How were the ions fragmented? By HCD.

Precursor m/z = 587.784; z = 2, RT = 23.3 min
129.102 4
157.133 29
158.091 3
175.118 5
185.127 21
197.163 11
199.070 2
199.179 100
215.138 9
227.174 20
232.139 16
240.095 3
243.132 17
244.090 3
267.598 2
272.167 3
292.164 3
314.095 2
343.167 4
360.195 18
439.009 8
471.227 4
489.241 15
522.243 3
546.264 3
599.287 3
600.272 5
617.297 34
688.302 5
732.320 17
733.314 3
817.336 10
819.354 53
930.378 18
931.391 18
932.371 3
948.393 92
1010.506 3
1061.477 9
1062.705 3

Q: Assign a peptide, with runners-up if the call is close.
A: IIESDQEQGR (confidence 0.99)

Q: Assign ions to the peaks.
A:
175.12	y(1)
232.14	y(2)
360.20	y(3)
489.24	y(4)
617.30	y(5)
732.32	y(6)
819.35	y(7)
948.39	y(8)
1061.48	y(9)
227.17	b(2)
158.09	y(1)-NH3
343.17	y(3)-NH3
471.23	y(4)-H2O
599.29	y(5)-H2O
600.27	y(5)-NH3
930.38	y(8)-H2O
522.24	y(9)-H2O++
199.18	a(2)
215.14	int. IE-CO
243.13	int. IE
244.09	int. DQ

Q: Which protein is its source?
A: Secernin-1 (SCRN1, Q12765), residues 357 to 366.

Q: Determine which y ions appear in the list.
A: y1, y2, y3, y4, y5, y6, y7, y8 and y9.

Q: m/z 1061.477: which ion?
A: Ion y(9) is the peak at m/z 1061.477: the last 9 residues (IESDQEQGR), charge 1+.